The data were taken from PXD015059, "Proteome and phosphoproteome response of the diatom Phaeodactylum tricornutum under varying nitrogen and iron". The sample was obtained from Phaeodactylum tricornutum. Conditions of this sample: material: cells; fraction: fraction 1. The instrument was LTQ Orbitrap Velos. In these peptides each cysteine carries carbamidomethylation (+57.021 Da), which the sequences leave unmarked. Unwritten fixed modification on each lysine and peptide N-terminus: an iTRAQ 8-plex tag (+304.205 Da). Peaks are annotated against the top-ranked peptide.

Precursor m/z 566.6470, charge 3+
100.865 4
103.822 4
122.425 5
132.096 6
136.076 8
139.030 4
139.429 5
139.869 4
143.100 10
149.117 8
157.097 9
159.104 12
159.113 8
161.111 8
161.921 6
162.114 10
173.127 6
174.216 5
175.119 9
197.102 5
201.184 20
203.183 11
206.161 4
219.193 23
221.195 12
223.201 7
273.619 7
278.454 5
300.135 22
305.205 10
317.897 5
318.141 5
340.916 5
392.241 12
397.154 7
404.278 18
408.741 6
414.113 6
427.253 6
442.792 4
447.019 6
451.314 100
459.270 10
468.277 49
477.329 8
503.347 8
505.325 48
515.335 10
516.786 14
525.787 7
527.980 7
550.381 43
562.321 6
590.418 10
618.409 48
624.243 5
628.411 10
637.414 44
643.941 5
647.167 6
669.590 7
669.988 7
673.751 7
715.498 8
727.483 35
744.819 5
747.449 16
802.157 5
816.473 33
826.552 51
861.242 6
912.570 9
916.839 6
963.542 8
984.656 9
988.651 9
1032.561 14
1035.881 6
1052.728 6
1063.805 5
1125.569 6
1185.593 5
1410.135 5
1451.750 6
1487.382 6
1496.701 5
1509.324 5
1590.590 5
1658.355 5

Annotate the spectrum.
451.314 [y1 +K], 550.381 [y2 +V], 637.414 [y3 +S], 392.241 [b1 +S], 505.325 [b2 +L], 618.409 [b3 +L], 747.449 [b4 +E], 427.253 [y5-H3PO4++], 816.473 [b5-H3PO4], 963.542 [b6-H3PO4], 477.329 [a2], 590.418 [a3], 305.205 [tag ion]

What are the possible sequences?
SLLES[+79.9663]FSVK
Est. probability: 0.99

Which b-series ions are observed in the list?
b1, b2, b3 and b4.

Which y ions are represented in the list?
y1, y2 and y3.

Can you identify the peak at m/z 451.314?
Identity of m/z 451.314: y1 - the last residue (K), charge 1+.

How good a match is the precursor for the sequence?
Theoretical m/z = 566.6493, thus error = -4.1 ppm.